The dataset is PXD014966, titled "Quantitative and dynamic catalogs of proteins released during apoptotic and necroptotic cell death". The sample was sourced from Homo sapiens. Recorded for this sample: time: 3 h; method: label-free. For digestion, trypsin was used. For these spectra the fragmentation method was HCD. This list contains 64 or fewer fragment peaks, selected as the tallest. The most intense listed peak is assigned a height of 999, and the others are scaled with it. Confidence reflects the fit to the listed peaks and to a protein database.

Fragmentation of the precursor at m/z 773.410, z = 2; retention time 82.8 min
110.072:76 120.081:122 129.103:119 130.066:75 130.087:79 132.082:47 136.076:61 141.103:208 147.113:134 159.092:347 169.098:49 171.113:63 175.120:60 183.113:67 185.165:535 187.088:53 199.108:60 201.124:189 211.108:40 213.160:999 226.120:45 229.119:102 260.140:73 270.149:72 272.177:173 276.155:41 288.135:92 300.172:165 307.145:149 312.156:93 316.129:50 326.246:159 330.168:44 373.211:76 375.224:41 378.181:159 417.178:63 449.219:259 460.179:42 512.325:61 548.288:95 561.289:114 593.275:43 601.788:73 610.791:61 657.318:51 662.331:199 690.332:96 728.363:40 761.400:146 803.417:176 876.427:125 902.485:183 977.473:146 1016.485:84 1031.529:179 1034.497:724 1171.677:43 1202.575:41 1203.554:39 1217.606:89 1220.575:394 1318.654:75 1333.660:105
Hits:
- LVIWGTDVNVAAC(cam)K [99%]
Modified residues: carbamidomethylation on C13
Molecular formula: C69H112N18O20S
Calculated monoisotopic mass: 1544.8021 Da
Backbone bonds with an ion: 12 of 13
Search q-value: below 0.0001
Organism: Homo sapiens
Stretches of unproven order: L1-V2
Peak annotations:
147.11,y1
307.15,y2
378.18,y3
449.22,y4
548.29,y5
662.33,y6
761.40,y7
876.43,y8
977.47,y9
1034.50,y10
1220.58,y11
610.79,y11^2
1333.66,y12
213.16,b2
326.25,b3
512.33,b4
129.10,y1-18
130.09,y1-17
1016.49,y10-18
1202.58,y11-18
1203.55,y11-17
601.79,y11-18^2
185.17,a2
171.11,int(VA)
272.18,int(IW-28)
300.17,int(IW)
159.09,imm W
Probable second peptide in the scan: EVTWEVLEGEVEK, charge 2, m/z 773.88; its peaks: b2 229.12, y2 276.16, b3 330.17, y3 375.22, y5 561.29, y6 690.33, y7 803.42, y8 902.49, y9 1031.53, y10 1217.61, y11 1318.65